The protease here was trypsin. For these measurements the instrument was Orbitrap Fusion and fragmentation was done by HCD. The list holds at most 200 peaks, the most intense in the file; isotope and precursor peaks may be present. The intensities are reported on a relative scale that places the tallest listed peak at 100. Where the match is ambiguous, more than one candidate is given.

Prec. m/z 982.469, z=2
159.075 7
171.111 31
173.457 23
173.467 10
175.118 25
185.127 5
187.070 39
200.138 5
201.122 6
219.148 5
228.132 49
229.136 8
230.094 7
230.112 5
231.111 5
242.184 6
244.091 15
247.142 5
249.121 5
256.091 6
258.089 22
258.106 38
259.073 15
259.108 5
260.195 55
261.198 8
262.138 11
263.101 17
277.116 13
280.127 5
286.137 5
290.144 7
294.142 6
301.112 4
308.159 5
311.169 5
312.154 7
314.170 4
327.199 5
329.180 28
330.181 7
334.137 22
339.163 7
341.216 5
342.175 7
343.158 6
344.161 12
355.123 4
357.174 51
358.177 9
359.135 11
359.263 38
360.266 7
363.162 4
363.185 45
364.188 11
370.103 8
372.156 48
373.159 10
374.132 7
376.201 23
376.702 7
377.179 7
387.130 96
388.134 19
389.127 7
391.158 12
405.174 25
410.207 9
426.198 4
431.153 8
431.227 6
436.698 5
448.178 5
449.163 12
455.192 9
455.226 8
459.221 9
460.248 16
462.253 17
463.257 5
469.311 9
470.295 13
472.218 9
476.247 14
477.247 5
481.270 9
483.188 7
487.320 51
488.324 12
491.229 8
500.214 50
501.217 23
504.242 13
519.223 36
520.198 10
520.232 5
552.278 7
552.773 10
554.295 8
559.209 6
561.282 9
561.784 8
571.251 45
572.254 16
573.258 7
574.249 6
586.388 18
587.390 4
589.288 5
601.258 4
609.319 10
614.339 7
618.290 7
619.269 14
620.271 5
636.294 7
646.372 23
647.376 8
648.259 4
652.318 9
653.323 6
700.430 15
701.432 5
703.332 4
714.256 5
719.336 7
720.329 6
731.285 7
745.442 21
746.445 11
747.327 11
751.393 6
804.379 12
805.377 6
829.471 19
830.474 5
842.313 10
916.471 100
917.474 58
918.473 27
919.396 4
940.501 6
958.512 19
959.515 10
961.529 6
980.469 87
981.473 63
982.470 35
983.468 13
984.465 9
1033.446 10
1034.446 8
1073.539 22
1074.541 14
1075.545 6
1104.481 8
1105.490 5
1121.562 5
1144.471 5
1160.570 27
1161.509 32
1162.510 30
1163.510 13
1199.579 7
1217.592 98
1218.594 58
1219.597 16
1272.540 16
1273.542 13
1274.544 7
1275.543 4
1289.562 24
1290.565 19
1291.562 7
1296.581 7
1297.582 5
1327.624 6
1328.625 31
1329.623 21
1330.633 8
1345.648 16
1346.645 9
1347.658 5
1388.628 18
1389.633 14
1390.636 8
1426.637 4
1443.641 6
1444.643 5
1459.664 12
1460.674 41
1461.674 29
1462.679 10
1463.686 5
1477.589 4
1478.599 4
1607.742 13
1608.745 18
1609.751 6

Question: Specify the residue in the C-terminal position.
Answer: Residue: lysine (K).

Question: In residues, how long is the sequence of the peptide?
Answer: Length: 18 residues.

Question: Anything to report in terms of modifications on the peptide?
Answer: Nope.

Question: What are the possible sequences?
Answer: VAGEFDQGSDEENVQVLK [99%]

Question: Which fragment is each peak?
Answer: 260.195 y2, 359.263 y3, 487.320 y4, 586.388 y5, 700.430 y6, 829.471 y7, 958.512 y8, 1073.539 y9, 1160.570 y10, 1217.592 y11, 1345.648 y12, 1460.674 y13, 1607.742 y14, 804.379 y14(2+), 171.111 b2, 228.132 b3, 357.174 b4, 504.242 b5, 619.269 b6, 747.327 b7, 1477.589 b14, 242.184 y2-H2O, 469.311 y4-H2O, 470.295 y4-NH3, 940.501 y8-H2O, 1199.579 y11-H2O, 1328.625 y12-NH3, 1443.641 y13-NH3, 339.163 b4-H2O, 601.258 b6-H2O, 200.138 a3, 329.180 a4, 476.247 a5, 258.106 int(AGE), 301.112 int(DQG), 327.199 int(VQV), 334.137 int(GEF), 341.216 int(QVL), 342.175 int(NVQ), 343.158 int(ENV), 389.127 int(GSDE), 391.158 int(FDQ), 405.174 int(AGEF), 448.178 int(FDQG), 449.163 int(GEFD), 520.198 int(EFDQ), 229.136 b3+i, 259.108 int(AGE)+i, 261.198 y2+i, 330.181 a4+i, 358.177 b4+i, 360.266 y3+i, 477.247 a5+i, 488.324 y4+i, 587.390 y5+i, 620.271 b6+i, 701.432 y6+i, 830.474 y7+i, 959.515 y8+i, 1074.541 y9+i, 1075.545 y9+2i, 1218.594 y11+i, 1219.597 y11+2i, 1329.623 y12-NH3+i, 1330.633 y12-NH3+2i, 1346.645 y12+i, 1347.658 y12+2i, 1444.643 y13-NH3+i, 1461.674 y13+i, 1462.679 y13+2i, 1463.686 y13+3i, 1478.599 b14+i, 1608.745 y14+i, 1609.751 y14+2i

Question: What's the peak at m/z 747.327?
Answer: The peak at m/z 747.327 is b7: the first 7 residues (VAGEFDQ), charge 1+.